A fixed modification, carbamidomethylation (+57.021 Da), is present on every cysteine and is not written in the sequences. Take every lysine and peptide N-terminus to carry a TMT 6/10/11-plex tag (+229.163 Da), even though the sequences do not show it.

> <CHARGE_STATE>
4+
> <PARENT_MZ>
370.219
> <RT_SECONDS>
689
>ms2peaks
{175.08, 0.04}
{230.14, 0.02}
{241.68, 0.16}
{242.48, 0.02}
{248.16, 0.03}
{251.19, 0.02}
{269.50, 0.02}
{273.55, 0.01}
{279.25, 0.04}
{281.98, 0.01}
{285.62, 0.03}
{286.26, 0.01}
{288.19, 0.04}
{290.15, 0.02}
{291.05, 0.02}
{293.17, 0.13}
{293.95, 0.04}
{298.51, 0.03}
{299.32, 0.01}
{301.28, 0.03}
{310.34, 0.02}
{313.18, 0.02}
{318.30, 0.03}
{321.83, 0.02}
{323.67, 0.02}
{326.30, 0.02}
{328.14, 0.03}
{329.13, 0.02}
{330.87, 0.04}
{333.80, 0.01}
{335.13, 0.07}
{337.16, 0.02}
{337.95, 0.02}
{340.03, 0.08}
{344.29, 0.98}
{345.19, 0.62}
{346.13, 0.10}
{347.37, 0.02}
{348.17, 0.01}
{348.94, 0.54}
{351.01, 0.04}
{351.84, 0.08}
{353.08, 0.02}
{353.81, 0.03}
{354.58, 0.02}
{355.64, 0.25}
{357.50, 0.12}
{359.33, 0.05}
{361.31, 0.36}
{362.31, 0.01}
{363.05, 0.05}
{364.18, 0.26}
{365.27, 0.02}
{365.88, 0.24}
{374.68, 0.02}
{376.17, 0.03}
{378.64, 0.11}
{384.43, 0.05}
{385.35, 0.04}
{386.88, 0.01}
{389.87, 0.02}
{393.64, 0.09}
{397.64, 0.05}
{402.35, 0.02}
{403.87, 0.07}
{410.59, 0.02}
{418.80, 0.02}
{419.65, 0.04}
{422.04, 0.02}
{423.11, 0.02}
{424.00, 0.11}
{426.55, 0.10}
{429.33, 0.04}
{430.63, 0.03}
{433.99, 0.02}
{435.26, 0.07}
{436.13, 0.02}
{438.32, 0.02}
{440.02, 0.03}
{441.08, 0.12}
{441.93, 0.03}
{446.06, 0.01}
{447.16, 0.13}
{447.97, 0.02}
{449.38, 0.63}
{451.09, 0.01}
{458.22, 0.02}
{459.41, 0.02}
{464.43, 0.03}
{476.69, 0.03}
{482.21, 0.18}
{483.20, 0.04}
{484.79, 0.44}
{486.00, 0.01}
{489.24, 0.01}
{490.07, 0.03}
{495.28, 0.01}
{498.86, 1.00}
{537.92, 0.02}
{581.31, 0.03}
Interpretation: AQRPSQVHGLR - 99%
Explained intensity: 32% | Cleavages seen: 8 of 10 | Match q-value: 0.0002 | Species: Mus musculus | Precursor neutral mass: 1476.847 Da
Annotation:
| m/z | ion |
|---|---|
| 498.86 | b7^2+ |
| 449.38 | b6^2+ |
| 355.64 | y6^2+ |
| 365.88 | precursor-18^4+ |
| 482.21 | y4 |
| 241.68 | y4^2+ |
| 447.16 | y8^2+ |
| 429.33 | b2 |
| 483.20 | y4 13C |
| 175.08 | y1 |
| 288.19 | y2 |
| 301.28 | b1 |
| 581.31 | y5 |

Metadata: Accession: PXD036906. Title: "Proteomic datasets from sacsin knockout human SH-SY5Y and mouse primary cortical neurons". The sample was obtained from Mus musculus. The proteins underwent trypsin digestion. The experiment used CID for fragmentation. Fragment masses are of low resolution, good to about 0.5 m/z.